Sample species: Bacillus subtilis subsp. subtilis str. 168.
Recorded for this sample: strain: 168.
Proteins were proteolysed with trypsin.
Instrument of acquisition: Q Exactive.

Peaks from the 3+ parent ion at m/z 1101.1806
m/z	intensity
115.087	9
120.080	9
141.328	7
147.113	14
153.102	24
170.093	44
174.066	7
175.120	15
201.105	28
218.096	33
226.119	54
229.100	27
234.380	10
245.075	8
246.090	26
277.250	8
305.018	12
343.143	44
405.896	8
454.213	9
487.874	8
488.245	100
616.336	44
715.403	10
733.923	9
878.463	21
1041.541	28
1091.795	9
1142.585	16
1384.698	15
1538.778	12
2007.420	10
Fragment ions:
ion	m/z
y1	175.120
y4	488.245
y5	616.336
y6	715.403
y7	878.463
y8	1041.541
y9	1142.585
y11	1384.698
b2	246.090
b3	343.143
a2	218.096
int(MP-CO)	201.105
int(PQ)	226.119
int(MP)	229.100
int(DE)	245.075
int(PMPQ)	454.213
imm. F	120.080
Best match: NMPMPQWGGDLNSLNFDEITYYVKPSER
Confidence: 90%
Calculated monoisotopic mass: 3300.5220 Da; Mass error: -0.6 ppm; Explained intensity: 72%; Taxon: Bacillus subtilis; Neutral mass: 3300.520 Da; Cleavage: one end was not made by the enzyme; Residues whose order the peaks leave open: N1-M2, M4-D17, E18-I19, P25-E27